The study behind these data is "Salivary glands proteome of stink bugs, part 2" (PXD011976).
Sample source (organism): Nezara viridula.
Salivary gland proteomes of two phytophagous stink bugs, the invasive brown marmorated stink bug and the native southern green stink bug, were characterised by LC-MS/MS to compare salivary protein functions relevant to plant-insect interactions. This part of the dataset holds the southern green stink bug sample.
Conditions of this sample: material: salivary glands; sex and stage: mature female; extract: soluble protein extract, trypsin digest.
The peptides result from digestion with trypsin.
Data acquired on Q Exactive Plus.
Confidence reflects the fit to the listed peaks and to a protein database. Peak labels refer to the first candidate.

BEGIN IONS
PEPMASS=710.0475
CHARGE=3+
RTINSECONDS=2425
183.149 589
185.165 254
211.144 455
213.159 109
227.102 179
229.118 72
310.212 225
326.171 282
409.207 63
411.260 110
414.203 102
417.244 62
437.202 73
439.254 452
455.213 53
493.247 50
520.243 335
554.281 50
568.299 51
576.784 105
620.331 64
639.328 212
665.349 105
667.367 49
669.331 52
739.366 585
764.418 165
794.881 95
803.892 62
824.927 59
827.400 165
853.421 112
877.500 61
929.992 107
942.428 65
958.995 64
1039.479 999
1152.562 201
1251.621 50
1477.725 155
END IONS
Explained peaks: 417.244 y3, 669.331 y5, 827.400 y7, 414.203 y7^2, 942.428 y8, 1039.479 y9, 520.243 y9^2, 1152.562 y10, 576.784 y10^2, 1251.621 y11, 1477.725 y13, 739.366 y13^2, 803.892 y14^2, 853.421 y15^2, 639.328 y17^3, 213.159 b2, 310.212 b3, 877.500 b8, 794.881 y14-H2O^2, 185.165 a2, 183.149 internal PI-CO, 211.144 internal PI, 227.102 internal EP, 229.118 internal VE, 326.171 internal VEP, 439.254 internal PIVE, 455.213 internal VEPE, 665.349 internal PIVEPE
Peptide candidates:
1. LVPIVEPEVLPDGTHDIER	0.99
Mods: none | Precursor error: -0.2 ppm | Matched intensity: 87% | Backbone bonds with an ion: 12 of 18 | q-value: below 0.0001 | Protein match: Fructose-bisphosphate aldolase (NEZAVI_LOCUS7784, A0A9P0H9V5) | Observed mass: 2127.121 Da